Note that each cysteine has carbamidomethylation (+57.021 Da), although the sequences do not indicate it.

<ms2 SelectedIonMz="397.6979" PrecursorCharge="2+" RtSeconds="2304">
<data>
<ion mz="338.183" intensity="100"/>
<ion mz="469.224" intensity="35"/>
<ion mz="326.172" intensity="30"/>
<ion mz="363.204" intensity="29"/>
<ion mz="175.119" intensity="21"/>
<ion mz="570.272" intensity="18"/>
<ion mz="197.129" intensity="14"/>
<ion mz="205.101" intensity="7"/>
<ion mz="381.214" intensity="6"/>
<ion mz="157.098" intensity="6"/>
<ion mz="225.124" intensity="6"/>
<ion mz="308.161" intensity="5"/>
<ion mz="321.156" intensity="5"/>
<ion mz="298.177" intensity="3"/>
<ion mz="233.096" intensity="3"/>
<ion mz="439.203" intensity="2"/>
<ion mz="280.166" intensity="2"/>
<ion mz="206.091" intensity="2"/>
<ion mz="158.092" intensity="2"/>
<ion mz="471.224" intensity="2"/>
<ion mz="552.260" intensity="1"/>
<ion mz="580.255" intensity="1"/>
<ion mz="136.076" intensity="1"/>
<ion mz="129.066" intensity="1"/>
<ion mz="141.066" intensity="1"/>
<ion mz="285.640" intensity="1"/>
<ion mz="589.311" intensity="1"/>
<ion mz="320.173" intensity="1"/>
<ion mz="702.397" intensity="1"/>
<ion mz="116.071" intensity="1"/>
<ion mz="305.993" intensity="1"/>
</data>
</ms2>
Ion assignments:
Y immonium 136.076
y1-NH3 158.092
y1 175.119
a2 197.129
internal TM-CO 205.101
b2 225.124
internal TM 233.096
y4^2 285.640
a3 298.177
b3-H2O 308.161
y2-H2O 320.173
y2-NH3 321.156
b3 326.172
y2 338.183
b4-H2O 439.203
y3 469.224
y4-H2O 552.260
y4 570.272
Best candidate: (pyro)-QLTMYR
Certainty: fairly high
Share of listed intensity explained: 82%
Backbone bonds with an ion: 4 of 5
Precursor neutral mass: 793.381 Da

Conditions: Sample species: Homo sapiens. The digest was prepared with trypsin. For these spectra the fragmentation method was HCD.